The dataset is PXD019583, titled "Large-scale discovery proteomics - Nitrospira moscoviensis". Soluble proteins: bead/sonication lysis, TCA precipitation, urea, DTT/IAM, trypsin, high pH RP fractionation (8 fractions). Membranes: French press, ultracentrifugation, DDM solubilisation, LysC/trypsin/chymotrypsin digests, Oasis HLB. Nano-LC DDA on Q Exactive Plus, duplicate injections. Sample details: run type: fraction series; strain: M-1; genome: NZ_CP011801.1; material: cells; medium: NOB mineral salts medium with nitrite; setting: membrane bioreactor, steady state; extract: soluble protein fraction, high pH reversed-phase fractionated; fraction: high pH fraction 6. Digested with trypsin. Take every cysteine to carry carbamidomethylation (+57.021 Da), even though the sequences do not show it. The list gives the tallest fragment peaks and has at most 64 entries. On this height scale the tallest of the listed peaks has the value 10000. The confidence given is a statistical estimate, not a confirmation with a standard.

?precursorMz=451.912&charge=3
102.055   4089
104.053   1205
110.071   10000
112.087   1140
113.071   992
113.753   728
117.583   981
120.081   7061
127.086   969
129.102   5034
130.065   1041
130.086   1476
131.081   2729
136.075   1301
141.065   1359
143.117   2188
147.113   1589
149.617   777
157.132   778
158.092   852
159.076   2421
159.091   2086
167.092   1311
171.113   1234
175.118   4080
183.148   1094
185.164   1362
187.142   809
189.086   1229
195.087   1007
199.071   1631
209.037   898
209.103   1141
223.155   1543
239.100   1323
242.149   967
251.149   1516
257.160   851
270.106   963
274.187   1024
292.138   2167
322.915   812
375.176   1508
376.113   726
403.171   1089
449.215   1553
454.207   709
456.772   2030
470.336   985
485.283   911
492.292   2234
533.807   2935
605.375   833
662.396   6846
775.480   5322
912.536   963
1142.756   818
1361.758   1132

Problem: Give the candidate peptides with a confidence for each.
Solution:
- ASEPGHLGLFAVR: confident

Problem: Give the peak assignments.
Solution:
m/z 102.06: imm E
m/z 110.07: imm H
m/z 112.09: imm R-NH3
m/z 120.08: imm F
m/z 131.08: a_2
m/z 141.07: b_2-H2O
m/z 143.12: int(LG-CO)
m/z 158.09: y_1-NH3
m/z 159.08: b_2
m/z 167.09: int(GH-CO)
m/z 171.11: int(LG)
m/z 175.12: y_1
m/z 195.09: int(GH)
m/z 223.16: int(HL-CO)
m/z 251.15: int(HL)
m/z 257.16: y_2-NH3
m/z 270.11: b_3-H2O
m/z 274.19: y_2
m/z 292.14: int(PGH)
m/z 456.77: y_8++
m/z 485.28: y_9++
m/z 492.29: y_4
m/z 533.81: y_10++
m/z 605.38: y_5
m/z 662.40: y_6
m/z 775.48: y_7
m/z 912.54: y_8

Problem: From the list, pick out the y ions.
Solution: y1, y2, y4, y5, y6, y7, y8, y9 and y10.

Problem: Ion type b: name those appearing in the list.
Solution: b2.

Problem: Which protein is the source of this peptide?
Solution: Oxygen sensor histidine kinase NreB (NITMOv2_2759, A0A0K2GE79), residues 724 to 736.